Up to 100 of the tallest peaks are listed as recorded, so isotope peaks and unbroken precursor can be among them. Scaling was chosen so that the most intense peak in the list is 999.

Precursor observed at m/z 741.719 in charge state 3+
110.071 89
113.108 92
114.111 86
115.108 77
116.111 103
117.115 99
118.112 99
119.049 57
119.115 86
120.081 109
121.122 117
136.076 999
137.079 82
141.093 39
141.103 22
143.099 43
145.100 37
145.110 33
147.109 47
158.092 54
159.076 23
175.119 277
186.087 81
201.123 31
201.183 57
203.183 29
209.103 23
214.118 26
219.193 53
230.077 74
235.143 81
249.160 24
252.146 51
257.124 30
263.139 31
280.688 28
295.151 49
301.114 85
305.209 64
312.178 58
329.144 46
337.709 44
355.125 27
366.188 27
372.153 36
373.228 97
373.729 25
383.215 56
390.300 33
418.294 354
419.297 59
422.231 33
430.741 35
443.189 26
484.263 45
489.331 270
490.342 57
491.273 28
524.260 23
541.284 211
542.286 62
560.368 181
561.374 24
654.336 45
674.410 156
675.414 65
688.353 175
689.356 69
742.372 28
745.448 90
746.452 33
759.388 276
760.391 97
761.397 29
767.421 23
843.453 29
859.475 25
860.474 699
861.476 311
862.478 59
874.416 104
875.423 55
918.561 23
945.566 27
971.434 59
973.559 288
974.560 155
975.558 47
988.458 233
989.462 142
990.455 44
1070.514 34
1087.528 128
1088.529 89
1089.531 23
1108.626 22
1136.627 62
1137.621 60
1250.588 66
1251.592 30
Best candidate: (+304.21)-LAANADLYVNDAFGTAHR, probability 99%
Theoretical neutral mass: 2222.1387 Da; Backbone bonds with an ion: 17 of 17
Peak labels: 110.071 (Imm-H), 113.108 (reporter ion), 114.111 (reporter ion), 115.108 (reporter ion), 116.111 (reporter ion), 117.115 (reporter ion), 118.112 (reporter ion), 119.115 (reporter ion), 121.122 (reporter ion), 136.076 (Imm-Y), 137.079 (Imm-Y 13C), 158.092 (y1-NH3), 159.076 (int. GT), 175.119 (y1), 186.087 (int. AN), 209.103 (int. AH), 214.118 (int. VN), 230.077 (int. ND), 235.143 (int. YV-CO), 257.124 (int. AAN), 263.139 (int. YV), 295.151 (y2-NH3), 301.114 (int. NAD), 312.178 (y2), 329.144 (int. VND), 366.188 (y3-NH3), 372.153 (int. ANAD), 383.215 (y3), 390.300 (a1), 418.294 (b1), 419.297 (b1 13C), 484.263 (y4), 489.331 (b2), 524.260 (y5-NH3), 541.284 (y5), 542.286 (y5 13C), 560.368 (b3), 561.374 (b3 13C), 674.410 (b4), 675.414 (b4 13C), 688.353 (y6), 689.356 (y6 13C), 745.448 (b5), 746.452 (b5 13C), 759.388 (y7), 760.391 (y7 13C), 761.397 (y7 13C2), 843.453 (b6-NH3), 860.474 (b6), 861.476 (b6 13C), 862.478 (b6 13C2), 874.416 (y8), 875.423 (y8 13C), 945.566 (a7), 971.434 (y9-NH3), 973.559 (b7), 974.560 (b7 13C), 975.558 (b7 13C2), 988.458 (y9), 989.462 (y9 13C), 1087.528 (y10), 1088.529 (y10 13C), 1089.531 (y10 13C2), 1108.626 (a8), 1136.627 (b8), 1137.621 (b8 13C), 1250.588 (y11), 1251.592 (y11 13C)

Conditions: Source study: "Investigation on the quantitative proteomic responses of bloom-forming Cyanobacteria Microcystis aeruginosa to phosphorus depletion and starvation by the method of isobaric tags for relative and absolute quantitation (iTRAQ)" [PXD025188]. The sample under study is from Microcystis aeruginosa. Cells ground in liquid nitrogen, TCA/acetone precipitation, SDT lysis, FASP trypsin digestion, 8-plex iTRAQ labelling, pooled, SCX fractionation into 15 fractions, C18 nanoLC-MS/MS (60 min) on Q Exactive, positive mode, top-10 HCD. Experimental condition: strain: FACHB-905; material: cells; medium: BG-11 with varied phosphorus; time: 7 days; mixed conditions: phosphorus 5.4 mg/L (2 replicates), 0.054 mg/L (3 replicates), 0 mg/L (3 replicates); fraction: SCX fraction 10. The digesting enzyme was trypsin. Instrument: Q Exactive HF (fragmentation by HCD).